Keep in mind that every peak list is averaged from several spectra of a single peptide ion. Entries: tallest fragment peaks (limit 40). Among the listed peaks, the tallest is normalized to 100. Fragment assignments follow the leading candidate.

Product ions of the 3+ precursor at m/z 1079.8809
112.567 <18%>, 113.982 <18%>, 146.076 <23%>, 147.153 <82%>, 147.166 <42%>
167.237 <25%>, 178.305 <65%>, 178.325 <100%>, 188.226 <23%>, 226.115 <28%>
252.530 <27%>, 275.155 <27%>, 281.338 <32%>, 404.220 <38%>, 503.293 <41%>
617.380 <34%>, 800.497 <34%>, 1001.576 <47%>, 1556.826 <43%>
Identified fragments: [(404.220, "y3 +QTR"), (503.293, "y4 +V"), (1001.576, "y9"), (1556.826, "y14")]
Shortlist:
* VQN(+0.98)NQISGGQLGGMPQAADQQLNASIIVQTR (0.30)
* VQNN(+0.98)QISGGQLGGMPQAADQQLNASIIVQTR (0.30)

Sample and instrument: Organism(s): Escherichia coli. The fragments were produced by HCD.